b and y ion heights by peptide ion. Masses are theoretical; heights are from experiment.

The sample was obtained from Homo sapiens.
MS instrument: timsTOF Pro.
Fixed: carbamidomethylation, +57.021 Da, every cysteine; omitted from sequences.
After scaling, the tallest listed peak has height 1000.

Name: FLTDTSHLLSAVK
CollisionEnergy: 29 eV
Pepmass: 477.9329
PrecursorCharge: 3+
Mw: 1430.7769
mz: [246.181,404.250,478.282,517.334,578.282,586.320,630.419,642.862,767.477,802.373,854.509,955.557]
RelativeIntensity: [625,685,1000,925,401,594,262,722,770,300,208,225]
ion: ["y2","y4","y9++","y5","b5","y11++","y6","y12++","y7","b7","y8","y9"]

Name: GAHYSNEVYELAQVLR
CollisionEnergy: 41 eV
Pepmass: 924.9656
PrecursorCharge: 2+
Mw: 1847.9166
mz: [266.125,288.203,429.188,515.330,516.220,586.367,630.263,759.306,828.494,858.374,991.557,1021.437,1090.625,1150.480,1263.564,1420.743,1583.806]
RelativeIntensity: [599,879,1000,636,500,477,651,1000,568,629,348,530,795,508,76,303,841]
ion: ["b3","y2","b4","y4","b5","y5","b6","b7","y7","b8","y8","b9","y9","b10","b11","y12","y13"]

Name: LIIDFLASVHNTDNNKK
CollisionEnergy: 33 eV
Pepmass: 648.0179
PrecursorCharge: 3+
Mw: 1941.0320
mz: [455.286,485.739,503.294,618.321,670.849,715.439,719.368,744.384,801.897,833.411,834.423,858.439,970.470,1069.538,1156.571,1227.608]
RelativeIntensity: [284,966,385,428,389,500,539,260,428,1000,274,404,236,308,298,361]
ion: ["b4","y8++","y4","y5","y12++","b6","y6","y13++","y14++","y7","b15++","y15++","y8","y9","y10","y11"]